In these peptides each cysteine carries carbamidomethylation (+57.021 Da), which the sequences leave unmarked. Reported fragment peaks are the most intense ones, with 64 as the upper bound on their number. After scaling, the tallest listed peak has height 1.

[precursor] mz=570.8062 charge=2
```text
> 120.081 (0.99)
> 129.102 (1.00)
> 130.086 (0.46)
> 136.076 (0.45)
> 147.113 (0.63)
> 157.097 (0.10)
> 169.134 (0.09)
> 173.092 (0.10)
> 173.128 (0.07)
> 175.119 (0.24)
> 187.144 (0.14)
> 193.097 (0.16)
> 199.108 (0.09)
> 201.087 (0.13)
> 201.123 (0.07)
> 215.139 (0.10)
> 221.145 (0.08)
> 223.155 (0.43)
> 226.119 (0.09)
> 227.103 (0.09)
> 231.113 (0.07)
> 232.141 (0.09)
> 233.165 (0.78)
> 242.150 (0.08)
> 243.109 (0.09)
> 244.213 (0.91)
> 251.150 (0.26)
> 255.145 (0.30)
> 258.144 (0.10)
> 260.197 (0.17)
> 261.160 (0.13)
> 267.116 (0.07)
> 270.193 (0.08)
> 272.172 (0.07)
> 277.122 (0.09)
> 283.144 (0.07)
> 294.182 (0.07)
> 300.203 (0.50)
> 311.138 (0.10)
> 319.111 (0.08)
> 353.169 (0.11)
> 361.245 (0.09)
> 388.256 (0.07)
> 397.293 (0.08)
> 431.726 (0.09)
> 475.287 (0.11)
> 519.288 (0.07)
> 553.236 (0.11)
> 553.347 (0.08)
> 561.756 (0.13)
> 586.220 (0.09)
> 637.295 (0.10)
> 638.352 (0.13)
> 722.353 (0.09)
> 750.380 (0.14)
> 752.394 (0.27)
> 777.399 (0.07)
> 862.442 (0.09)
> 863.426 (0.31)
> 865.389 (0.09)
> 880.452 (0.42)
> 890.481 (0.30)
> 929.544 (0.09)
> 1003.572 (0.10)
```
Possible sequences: {"FIQNYNTLK": "99%"}
Mods: none
Theoretical neutral mass: 1139.5975 Da
Error: +0.3 ppm
Explained intensity: 48%
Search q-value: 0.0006
Source protein: Helicase, putative (EHI_053080, C4M3C6)
Residues: 427-435
Ion assignments: 120.081 [imm F], 129.102 [y1-H2O+], 130.086 [y1-NH3+], 136.076 [imm Y], 147.113 [y1+], 233.165 [a2+], 260.197 [y2+], 261.160 [b2+], 361.245 [y3+], 431.726 [y7-H2O++], 475.287 [y4+], 638.352 [y5+], 752.394 [y6+], 862.442 [y7-H2O+], 863.426 [y7-NH3+], 880.452 [y7+]

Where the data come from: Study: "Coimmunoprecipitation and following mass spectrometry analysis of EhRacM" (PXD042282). organism=Entamoeba histolytica HM-1:IMSS. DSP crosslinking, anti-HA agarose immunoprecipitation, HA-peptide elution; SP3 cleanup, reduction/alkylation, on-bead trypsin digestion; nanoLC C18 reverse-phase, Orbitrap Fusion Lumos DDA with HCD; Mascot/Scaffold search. Conditions of this sample: strain: HM-1:IMSS; material: trophozoites; genotype: empty vector (pEhEx-HA mock); treatment: DSP crosslinking; medium: BIS medium; extract: anti-HA co-immunoprecipitation eluate. Digestion protease: trypsin. Acquired on Orbitrap Fusion Lumos.